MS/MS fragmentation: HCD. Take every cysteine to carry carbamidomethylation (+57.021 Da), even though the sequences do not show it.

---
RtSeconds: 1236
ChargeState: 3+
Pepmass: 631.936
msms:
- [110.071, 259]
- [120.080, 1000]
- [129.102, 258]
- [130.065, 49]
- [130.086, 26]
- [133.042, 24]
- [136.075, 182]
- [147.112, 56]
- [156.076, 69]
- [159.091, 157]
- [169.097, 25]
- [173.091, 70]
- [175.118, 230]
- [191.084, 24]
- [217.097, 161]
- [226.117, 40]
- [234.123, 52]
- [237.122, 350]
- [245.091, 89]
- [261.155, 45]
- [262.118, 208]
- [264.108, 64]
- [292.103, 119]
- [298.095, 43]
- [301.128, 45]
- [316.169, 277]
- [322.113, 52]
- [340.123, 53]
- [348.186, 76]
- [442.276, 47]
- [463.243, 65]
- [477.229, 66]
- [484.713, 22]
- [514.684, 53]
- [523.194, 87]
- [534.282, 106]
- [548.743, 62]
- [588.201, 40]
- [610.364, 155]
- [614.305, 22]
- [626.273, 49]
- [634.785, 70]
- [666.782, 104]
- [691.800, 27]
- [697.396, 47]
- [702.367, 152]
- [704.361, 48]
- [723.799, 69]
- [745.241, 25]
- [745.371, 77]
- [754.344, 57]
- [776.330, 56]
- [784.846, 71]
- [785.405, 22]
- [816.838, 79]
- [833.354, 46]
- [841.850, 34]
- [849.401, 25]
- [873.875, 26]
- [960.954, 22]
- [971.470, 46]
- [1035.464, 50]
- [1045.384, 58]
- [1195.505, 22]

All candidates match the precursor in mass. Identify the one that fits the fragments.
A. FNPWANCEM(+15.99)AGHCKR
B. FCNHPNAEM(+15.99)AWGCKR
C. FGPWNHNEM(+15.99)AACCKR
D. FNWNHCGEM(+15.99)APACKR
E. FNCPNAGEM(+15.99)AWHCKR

Best fit: D
Ion types: b and y; matched: 5 for A, 3 for B, 3 for C, 15 for D and 5 for E.

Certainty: 99%
Labelled peaks:
y1	175.118
y3	463.243
y4	534.282
y5++	316.169
y6	702.367
y7	849.401
y9	1035.464
y10	1195.505
y11++	666.782
y12++	723.799
y13++	816.838
y14++	873.875
b2	262.118
b8	1045.384
b8++	523.194
y5-NH3	614.305
y7-CH4SO	785.405
y9-CH4SO	971.470
y11-CH4SO++	634.785
y12-CH4SO++	691.800
y13-CH4SO++	784.846
b2-NH3	245.091
b8-NH3++	514.684
b9-NH3++	588.201
a2	234.123
internal AP	169.097
internal HC	298.095
internal NW	301.128
H immonium	110.071
F immonium	120.080
C(cam) immonium	133.042
W immonium	159.091